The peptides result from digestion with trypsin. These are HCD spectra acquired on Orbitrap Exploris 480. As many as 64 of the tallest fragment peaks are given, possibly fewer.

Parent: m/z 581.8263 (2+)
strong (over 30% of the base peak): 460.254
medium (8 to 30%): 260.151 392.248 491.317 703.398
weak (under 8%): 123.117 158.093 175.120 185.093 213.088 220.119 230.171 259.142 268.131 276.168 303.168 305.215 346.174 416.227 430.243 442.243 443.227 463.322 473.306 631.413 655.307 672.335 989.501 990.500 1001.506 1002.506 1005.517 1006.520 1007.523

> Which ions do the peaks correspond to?
175.120 [y1 +R]; 276.168 [y2 +T]; 460.254 [y4 +PS]; 672.335 [y6 +PD]; 392.248 [b1 +(tmtpro)-S]; 491.317 [b2 +V]; 703.398 [b4 +PD]; 158.093 [y1-17]; 259.142 [y2-17]; 346.174 [y3-17]; 442.243 [y4-18]; 443.227 [y4-17]; 655.307 [y6-17]; 473.306 [b2-18]; 463.322 [a2]; 185.093 [PS internal]; 213.088 [PD internal]; 305.215 [tag ion]

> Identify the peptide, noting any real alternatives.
{"(tmtpro)-SVPDPSTR": "confident"}

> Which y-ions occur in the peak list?
y1, y2, y4 and y6.

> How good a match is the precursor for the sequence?
Theoretical m/z = 581.8230, thus error = +5.7 ppm.

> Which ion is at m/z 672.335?
The ion observed at m/z 672.335 is y6. It represents the last 6 residues (PDPSTR), charge 1+.

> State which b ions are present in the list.
b1, b2 and b4.